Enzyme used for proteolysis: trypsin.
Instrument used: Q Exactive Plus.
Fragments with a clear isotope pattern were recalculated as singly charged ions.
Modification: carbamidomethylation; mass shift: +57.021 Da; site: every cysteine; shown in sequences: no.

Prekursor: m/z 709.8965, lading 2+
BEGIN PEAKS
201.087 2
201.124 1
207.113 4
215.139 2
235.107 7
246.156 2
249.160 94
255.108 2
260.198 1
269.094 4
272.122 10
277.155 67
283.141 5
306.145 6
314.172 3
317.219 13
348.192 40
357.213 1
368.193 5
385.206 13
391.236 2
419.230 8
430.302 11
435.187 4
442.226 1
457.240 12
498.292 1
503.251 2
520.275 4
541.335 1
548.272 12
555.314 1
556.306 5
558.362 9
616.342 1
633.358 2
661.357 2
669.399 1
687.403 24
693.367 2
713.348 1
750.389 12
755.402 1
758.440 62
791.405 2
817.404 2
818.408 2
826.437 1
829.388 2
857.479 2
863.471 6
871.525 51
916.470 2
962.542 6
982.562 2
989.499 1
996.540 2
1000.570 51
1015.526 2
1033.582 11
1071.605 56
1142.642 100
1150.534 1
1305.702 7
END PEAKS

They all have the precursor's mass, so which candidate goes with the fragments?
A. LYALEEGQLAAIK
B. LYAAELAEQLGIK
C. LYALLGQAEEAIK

B. The counts of b and y ions that match are 6 for A, 17 for B and 6 for C.

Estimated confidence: confident, 99%
Peaks accounted for: 201.087 internal-AE | 207.113 internal-YA-CO | 235.107 internal-YA | 249.160 a2 | 260.198 y2 | 272.122 internal-AAE | 277.155 b2 | 306.145 internal-YAA | 314.172 internal-AEL | 317.219 y3 | 348.192 b3 | 385.206 internal-AAEL | 391.236 a4 | 419.230 b4 | 430.302 y4 | 435.187 internal-YAAE | 520.275 a5 | 541.335 y5-NH3 | 548.272 b5 | 558.362 y5 | 633.358 a6 | 661.357 b6 | 669.399 y6-H2O | 687.403 y6 | 758.440 y7 | 871.525 y8 | 982.562 y9-H2O | 989.499 b9 | 1000.570 y9 | 1071.605 y10 | 1142.642 y11 | 1305.702 y12